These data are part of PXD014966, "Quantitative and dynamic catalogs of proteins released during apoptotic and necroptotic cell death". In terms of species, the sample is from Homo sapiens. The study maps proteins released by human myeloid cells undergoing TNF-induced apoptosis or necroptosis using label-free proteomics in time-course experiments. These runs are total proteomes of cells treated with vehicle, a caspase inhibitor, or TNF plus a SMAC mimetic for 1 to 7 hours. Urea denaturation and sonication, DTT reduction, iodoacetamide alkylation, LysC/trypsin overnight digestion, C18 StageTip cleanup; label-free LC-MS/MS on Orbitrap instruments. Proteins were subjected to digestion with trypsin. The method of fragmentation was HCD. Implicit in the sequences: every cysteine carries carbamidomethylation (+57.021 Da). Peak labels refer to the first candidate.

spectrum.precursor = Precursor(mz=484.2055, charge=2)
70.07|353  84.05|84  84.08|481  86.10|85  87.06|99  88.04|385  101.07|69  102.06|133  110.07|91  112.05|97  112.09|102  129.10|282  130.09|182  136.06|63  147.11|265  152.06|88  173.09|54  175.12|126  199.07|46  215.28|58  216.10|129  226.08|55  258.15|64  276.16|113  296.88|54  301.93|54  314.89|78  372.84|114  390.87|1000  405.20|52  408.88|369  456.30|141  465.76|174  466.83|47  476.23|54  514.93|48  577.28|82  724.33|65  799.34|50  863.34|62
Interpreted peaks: 147.11 -> y1 +K, 276.16 -> y2 +E, 405.20 -> y3 +E, 476.23 -> y4 +A, 577.28 -> y5 +T, 724.33 -> y6 +M[Oxidation], 129.10 -> y1-H2O, 130.09 -> y1-NH3, 258.15 -> y2-H2O, 226.08 -> b2-H2O, 87.06 -> a1, 216.10 -> a2, 84.05 -> Imm-E-H2O, 84.08 -> Imm-K-NH3, 102.06 -> Imm-E
First choice: NEM[Oxidation]TAEEK (99%)
Molecular formula: C37H62N10O18S; Calculated monoisotopic mass: 966.3964 Da; Mass error: +0.0 ppm; Explained intensity: 36%; Bonds covered: 6 of 7; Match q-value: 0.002; Species: Homo sapiens; Precursor neutral mass: 966.396 Da